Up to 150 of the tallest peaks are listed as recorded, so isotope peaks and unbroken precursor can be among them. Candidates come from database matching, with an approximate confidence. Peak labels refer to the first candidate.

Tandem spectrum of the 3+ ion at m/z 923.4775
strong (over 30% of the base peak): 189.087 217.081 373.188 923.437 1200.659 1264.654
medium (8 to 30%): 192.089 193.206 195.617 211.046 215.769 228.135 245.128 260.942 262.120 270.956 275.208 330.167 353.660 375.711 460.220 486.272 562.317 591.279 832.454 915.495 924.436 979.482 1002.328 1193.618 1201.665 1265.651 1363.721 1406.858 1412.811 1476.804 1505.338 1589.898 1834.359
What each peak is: y2 = 275.208; y3^2+ = 195.617; y5 = 562.317; y8 = 832.454; y9 = 979.482; y11 = 1193.618; y12 = 1264.654; y13 = 1363.721; y14 = 1476.804; y15 = 1589.898; b2 = 217.081; b3 = 330.167; b5 = 591.279; y12-CH4SO = 1200.659; y14-CH4SO = 1412.811; a2 = 189.087; int LN = 228.135; int PF = 245.128; int NF = 262.120; int PFQ = 373.188; int SPFQ = 460.220; int PFQL = 486.272; y12-CH4SO isotope = 1201.665; y12 isotope = 1265.651
Best candidate: SELNFESPFQLLVATIM(+15.99)AAQATDKK
Confidence in the match: secure
Modified residues: oxidation on M17
Elemental formula: C123H198N30O40S
Mass error: +0.2 ppm
Matched intensity: 66%
Bond coverage: 13 of 24
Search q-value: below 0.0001
Protein match: Endonuclease III (nth, Q8KBS3)
Residues: 25-49
Neutral mass: 2767.411 Da
Order taken from the database: S1-E2, N4-F5, E6-Q10, T15-I16, A18-Q20, A21-T22

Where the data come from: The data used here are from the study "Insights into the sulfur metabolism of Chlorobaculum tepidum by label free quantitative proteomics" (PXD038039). Organism of origin: Chlorobaculum tepidum TLS. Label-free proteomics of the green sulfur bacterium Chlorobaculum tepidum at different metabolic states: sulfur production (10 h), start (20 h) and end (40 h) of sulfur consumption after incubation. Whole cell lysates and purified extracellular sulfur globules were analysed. Experimental condition: material: whole cell lysate; time: 40 hours post incubation. Proteins were subjected to digestion with trypsin. The method of fragmentation was HCD.